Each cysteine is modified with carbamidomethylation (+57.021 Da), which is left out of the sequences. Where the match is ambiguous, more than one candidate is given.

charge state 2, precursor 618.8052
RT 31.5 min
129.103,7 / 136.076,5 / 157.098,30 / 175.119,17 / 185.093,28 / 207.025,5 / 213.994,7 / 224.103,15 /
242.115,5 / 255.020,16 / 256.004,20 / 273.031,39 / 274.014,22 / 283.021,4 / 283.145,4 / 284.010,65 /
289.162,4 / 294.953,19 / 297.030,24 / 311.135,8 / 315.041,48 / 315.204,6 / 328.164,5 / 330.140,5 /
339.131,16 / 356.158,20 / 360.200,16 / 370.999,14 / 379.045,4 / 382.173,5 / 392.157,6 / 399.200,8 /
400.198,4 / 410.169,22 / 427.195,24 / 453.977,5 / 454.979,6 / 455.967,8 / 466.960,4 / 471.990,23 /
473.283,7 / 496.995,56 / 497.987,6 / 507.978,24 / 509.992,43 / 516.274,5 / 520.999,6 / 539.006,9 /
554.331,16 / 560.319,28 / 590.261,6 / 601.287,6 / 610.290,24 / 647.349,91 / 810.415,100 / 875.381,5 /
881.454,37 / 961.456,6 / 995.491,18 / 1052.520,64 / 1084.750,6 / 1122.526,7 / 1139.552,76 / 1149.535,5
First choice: PSGNAYSSLANR (0.99)
Elemental formula: C51H81N17O19
Calculated mass: 1235.5895 Da
Protein: Aryl hydrocarbon receptor nuclear translocator 2 (ARNT2, Q9HBZ2)
Ion assignments: 136.076 (imm. Y), 157.098 (a2), 175.119 (y1), 185.093 (b2), 224.103 (b3-H2O), 242.115 (b3), 289.162 (y2), 328.164 (a4), 330.140 (int SGNA), 339.131 (b4-NH3), 356.158 (b4), 360.200 (y3), 399.200 (a5), 410.169 (b5-NH3), 427.195 (b5), 473.283 (y4), 560.319 (y5), 590.261 (b6), 610.290 (p-NH3 2+), 647.349 (y6), 810.415 (y7), 881.454 (y8), 995.491 (y9), 1052.520 (y10), 1122.526 (y11-NH3), 1139.552 (y11)

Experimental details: The sample material stems from Homo sapiens. The spectra were recorded with HCD fragmentation.